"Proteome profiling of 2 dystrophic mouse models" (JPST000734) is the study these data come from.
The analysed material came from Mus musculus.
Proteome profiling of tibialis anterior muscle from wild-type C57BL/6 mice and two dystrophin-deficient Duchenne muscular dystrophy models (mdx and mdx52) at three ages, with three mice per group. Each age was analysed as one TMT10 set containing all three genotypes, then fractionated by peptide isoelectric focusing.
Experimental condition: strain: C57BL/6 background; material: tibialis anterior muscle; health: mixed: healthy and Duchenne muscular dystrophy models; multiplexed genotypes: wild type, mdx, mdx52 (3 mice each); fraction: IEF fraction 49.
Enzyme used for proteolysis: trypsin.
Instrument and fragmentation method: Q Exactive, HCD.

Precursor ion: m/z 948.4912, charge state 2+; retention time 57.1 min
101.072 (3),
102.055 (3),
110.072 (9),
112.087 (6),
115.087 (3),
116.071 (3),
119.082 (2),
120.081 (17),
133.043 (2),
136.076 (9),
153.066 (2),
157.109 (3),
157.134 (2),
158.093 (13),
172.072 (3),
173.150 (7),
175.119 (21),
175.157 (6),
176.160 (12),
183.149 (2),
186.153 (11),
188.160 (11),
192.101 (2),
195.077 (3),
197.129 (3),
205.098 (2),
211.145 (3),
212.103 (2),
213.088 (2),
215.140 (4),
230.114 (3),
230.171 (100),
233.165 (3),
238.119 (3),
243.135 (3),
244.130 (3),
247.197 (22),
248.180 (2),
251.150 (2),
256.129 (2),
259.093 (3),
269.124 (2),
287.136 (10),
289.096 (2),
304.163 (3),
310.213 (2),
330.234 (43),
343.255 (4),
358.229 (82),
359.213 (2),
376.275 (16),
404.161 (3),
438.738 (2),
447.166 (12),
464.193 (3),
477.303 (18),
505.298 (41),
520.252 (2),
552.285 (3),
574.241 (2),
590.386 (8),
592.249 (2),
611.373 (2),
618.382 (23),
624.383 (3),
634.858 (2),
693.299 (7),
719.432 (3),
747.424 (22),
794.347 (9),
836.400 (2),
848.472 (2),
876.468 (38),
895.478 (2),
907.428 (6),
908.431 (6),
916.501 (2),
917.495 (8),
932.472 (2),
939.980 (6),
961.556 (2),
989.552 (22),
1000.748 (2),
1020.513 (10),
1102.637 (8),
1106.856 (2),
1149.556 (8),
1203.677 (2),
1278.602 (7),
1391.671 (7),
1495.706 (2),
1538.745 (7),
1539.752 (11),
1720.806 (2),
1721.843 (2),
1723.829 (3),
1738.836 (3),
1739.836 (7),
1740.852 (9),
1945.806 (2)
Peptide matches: unassigned
Precursor neutral mass: 1894.968 Da